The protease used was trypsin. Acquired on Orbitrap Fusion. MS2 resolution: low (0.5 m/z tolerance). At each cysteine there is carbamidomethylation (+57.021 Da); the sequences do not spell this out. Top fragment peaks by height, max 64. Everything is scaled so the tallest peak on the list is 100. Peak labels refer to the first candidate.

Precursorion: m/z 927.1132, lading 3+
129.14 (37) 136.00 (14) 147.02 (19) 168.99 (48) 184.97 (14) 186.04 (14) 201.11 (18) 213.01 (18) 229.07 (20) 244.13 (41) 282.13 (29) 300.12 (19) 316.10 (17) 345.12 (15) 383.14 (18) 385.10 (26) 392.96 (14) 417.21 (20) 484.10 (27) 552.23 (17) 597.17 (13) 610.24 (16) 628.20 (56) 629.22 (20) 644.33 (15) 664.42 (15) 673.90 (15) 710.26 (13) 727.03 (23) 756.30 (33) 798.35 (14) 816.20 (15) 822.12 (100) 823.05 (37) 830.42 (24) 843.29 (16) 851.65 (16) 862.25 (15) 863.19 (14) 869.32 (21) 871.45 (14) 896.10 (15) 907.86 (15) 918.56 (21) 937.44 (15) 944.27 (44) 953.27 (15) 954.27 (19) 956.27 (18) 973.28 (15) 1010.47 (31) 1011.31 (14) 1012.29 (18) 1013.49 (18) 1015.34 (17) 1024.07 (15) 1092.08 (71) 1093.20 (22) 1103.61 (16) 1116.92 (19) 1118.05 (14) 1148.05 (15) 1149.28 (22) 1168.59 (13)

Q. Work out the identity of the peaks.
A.
m/z 147.02: y1 +K
m/z 244.13: y2 +P
m/z 345.12: y3 +T
m/z 628.20: y5 +PW
m/z 756.30: y6 +K
m/z 869.32: y7 +I
m/z 830.42: y15 2+
m/z 896.10: y16 2+ +M
m/z 953.27: y17 2+ +D
m/z 1010.47: y18 2+ +N
m/z 1092.08: y19 2+ +Y
m/z 822.12: y22 3+ +PAL
m/z 316.10: b3 +SDI
m/z 484.10: b5 +PA
m/z 597.17: b6 +L
m/z 1012.29: b19 2+
m/z 610.24: y5-H2O
m/z 184.97: b2-H2O
m/z 385.10: a4
m/z 956.27: b18 2+ or y8
m/z 136.00: imm. Y
m/z 629.22: y5 iso1

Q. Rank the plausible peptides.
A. SDIPALYNDMSQSQDSASIKPWTPK
Certainty: 0.99

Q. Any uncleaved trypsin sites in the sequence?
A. The peptide contains none.

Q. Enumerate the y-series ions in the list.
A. y1, y2, y3, y5, y6, y7, y15, y16, y17, y18, y19 and y22.

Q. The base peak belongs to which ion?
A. m/z 822.12: y22 3+, the last 22 residues (PALYNDMSQSQDSASIKPWTPK), charge 3+.